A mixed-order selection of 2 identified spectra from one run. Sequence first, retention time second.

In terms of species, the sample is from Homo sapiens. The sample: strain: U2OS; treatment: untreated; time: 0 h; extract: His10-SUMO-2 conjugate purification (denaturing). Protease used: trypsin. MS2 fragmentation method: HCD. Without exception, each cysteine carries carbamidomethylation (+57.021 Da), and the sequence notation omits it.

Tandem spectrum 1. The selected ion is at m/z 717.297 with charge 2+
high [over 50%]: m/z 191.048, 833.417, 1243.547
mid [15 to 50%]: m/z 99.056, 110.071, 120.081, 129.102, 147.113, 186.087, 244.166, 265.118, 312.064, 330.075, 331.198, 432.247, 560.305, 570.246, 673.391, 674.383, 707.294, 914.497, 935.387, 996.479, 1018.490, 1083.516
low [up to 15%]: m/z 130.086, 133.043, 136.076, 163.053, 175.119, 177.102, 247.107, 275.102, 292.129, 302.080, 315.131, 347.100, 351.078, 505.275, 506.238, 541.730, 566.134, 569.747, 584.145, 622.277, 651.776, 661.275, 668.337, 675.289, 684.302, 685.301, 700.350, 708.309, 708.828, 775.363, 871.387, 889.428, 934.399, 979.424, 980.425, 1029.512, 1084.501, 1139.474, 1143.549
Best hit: [+43.0058]-M[+15.9949]CSYCLQTSPK
Certainty: very strong, 99%
Annotation:
* 129.102 = y(1)-H2O
* 130.086 = y(1)-NH3
* 133.043 = immonium C(cam)
* 136.076 = immonium Y
* 147.113 = y(1)
* 163.053 = a(1)
* 191.048 = b(1)
* 244.166 = y(2)
* 331.198 = y(3)
* 351.078 = b(2)
* 432.247 = y(4)
* 560.305 = y(5)
* 622.277 = y(10)(2+)
* 673.391 = y(6)
* 685.301 = p-CH4SO(2+)
* 833.417 = y(7)
* 996.479 = y(8)
* 1083.516 = y(9)
* 1243.547 = y(10)
Retention time: 43.2 min

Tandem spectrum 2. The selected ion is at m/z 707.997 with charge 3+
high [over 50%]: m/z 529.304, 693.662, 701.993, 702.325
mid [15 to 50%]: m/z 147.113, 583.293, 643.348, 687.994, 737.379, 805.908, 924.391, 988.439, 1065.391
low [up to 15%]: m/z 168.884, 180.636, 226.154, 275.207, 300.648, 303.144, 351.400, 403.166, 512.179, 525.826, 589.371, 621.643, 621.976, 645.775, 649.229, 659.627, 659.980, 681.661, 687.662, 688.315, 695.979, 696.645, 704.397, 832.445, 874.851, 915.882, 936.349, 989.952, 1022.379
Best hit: [+43.0058]-TDDHHGTEEPKQDTNVKK
Certainty: very strong, 99%
Annotation:
* 147.113 = y(1)
* 226.154 = int. PK
* 275.207 = y(2)
* 512.179 = b(4)
* 529.304 = y(9)(2+)
* 583.293 = y(15)(3+)
* 589.371 = y(5)
* 645.775 = b(11)(2+)
* 649.229 = b(5)
* 659.980 = y(17)(3+)
* 701.993 = p-H2O(3+)
* 702.325 = p-NH3(3+)
* 704.397 = y(6)
* 737.379 = y(13)(2+)
* 805.908 = y(14)(2+)
* 832.445 = y(7)
* 874.851 = b(15)(2+)
* 915.882 = b(16)-NH3(2+)
* 924.391 = b(16)(2+)
* 936.349 = b(8)
* 988.439 = b(17)(2+)
* 1065.391 = b(9)
Retention time: 7.4 min